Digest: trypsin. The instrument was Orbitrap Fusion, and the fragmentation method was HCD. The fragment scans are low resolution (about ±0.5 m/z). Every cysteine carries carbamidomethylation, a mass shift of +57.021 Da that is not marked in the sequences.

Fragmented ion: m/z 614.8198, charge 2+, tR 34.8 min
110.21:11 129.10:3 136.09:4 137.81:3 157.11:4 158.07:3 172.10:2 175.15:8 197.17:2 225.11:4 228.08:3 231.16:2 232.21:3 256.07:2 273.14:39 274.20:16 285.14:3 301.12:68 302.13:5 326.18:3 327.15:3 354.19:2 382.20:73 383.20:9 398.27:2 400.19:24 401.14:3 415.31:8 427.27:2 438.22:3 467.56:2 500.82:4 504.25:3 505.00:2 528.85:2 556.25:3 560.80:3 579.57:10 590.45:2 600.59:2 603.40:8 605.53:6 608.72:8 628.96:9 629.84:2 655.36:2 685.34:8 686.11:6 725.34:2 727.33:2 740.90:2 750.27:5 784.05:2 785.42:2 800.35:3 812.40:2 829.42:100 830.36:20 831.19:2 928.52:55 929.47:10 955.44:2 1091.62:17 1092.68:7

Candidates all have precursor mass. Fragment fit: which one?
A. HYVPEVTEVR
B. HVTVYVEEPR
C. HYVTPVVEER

Answer A: HYVPEVTEVR.

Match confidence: 99%
Fragment ions: y1 175.15, y2 274.20, y4 504.25, y5 603.40, y7 829.42, y7^2+ 415.31, y8 928.52, y9 1091.62, b2 301.12, b3 400.19, b6 725.34, b8 955.44, y1-18 157.11, y7-17 812.40, b3-18 382.20, a2 273.14, imm(Y) 136.09, b3-18 M+1 383.20, b3 M+1 401.14, y7 M+1 830.36, y8 M+1 929.47, y9 M+1 1092.68